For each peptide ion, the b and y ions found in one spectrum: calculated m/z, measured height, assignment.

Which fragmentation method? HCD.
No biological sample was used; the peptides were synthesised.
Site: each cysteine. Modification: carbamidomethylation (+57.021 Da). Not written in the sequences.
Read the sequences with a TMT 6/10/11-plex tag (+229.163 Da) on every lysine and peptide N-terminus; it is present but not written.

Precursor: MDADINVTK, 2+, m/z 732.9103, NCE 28
(361.211, 270) [b1+] / (376.276, 390) [y1+] / (476.238, 839) [b2+] / (477.323, 410) [y2+] / (547.275, 140) [b3+]
(576.392, 170) [y3+] / (662.302, 999) [b4+] / (690.435, 310) [y4+] / (775.386, 190) [b5+] / (803.519, 709) [y5+]
(889.429, 170) [b6+] / (918.546, 110) [y6+] / (988.497, 180) [b7+] / (989.583, 360) [y7+] / (1089.545, 100) [b8+]
(1104.610, 200) [y8+]

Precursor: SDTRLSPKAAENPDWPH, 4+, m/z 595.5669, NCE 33
(156.077, 200) [y1+] / (253.130, 290) [y2+] / (345.193, 20) [b4++] / (432.229, 330) [b2+] / (439.209, 20) [y3+]
(472.285, 10) [b9+++] / (495.965, 20) [b10+++] / (538.979, 80) [b11+++] / (576.993, 170) [b12+++] / (609.344, 10) [b13+++]
(647.686, 999) [b14+++] / (650.013, 120) [y15+++] / (651.289, 10) [y5+] / (709.713, 130) [b15+++] / (742.064, 20) [b16+++]
(807.964, 10) [b11++] / (864.986, 30) [b12++] / (971.026, 90) [b14++]

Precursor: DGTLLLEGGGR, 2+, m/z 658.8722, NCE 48
(175.119, 480) [y1+] / (232.140, 80) [y2+] / (289.162, 70) [y3+] / (345.197, 400) [b1+] / (346.183, 809) [y4+]
(402.219, 210) [b2+] / (503.266, 999) [b3+] / (616.350, 999) [b4+] / (729.434, 470) [b5+] / (814.478, 50) [y8+]
(842.518, 40) [b6+] / (972.547, 280) [y10+]

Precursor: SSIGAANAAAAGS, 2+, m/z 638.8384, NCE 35
(106.050, 36) [y1+] / (163.071, 107) [y2+] / (234.108, 36) [y3+] / (305.146, 36) [y4+] / (404.234, 71) [b2+]
(517.318, 214) [b3+] / (574.340, 321) [b4+] / (645.377, 999) [b5+] / (716.414, 820) [b6+] / (830.457, 500) [b7+]
(901.494, 285) [b8+] / (972.531, 214) [b9+] / (1043.568, 107) [b10+]